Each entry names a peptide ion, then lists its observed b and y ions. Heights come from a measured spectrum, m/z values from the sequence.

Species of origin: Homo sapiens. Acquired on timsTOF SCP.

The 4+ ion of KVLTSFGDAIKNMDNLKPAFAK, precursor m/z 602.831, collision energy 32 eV
341.255 39 b3
365.218 81 y3
367.216 12 b7^2
436.255 62 y4
442.302 100 b4
529.334 51 b5
533.308 82 y5
567.802 72 y10^2
624.824 32 y11^2
661.403 15 y6
676.403 26 b6
688.871 44 y12^2
745.413 48 y13^2
760.893 22 b14^2
774.487 33 y7
780.932 26 y14^2
817.914 31 b15^2
848.451 35 b8
866.956 38 y16^2
874.456 37 b16^2
888.530 21 y8
919.488 24 b9
938.503 27 b17^2
1003.557 14 y9
1032.572 16 b10
1134.598 38 y10
1248.641 15 y11

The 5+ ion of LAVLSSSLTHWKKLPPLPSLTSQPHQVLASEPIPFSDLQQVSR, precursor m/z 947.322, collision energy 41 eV
284.197 9 b3
361.219 16 y3
397.281 21 b4
489.278 14 y4
540.278 10 y9^2
588.804 100 y10^2
617.337 18 y5
658.377 11 b7
693.872 35 y12^2
726.422 19 b13^2
730.421 20 y6
758.394 16 y13^2
782.964 30 b14^2
831.490 3 b15^2
845.448 19 y7
932.480 22 y8
1009.568 7 b10
1079.548 12 y9
1176.601 8 y10

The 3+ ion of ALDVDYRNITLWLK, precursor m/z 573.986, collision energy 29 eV
260.197 71 y2
300.155 42 b3
446.276 40 y3
514.251 33 b5
603.853 34 y9^2
660.408 32 y5
661.367 65 y10^2
710.901 33 y11^2
768.414 100 y12^2
824.956 18 y13^2
887.535 24 y7

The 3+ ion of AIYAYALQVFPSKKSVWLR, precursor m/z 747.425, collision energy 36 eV
348.192 69 b3
419.229 58 b4
474.282 58 y3
502.306 64 y8^2
550.832 62 y9^2
573.351 31 y4
624.367 75 y10^2
653.329 18 b6
660.383 29 y5
673.901 20 y11^2
737.930 100 y12^2
788.478 35 y6
794.472 54 y13^2
829.991 93 y14^2
834.461 49 b15^2
894.472 59 b8
911.522 44 y15^2
947.041 24 y16^2
1003.605 28 y8
1028.573 20 y17^2
1100.657 57 y9
1247.726 50 y10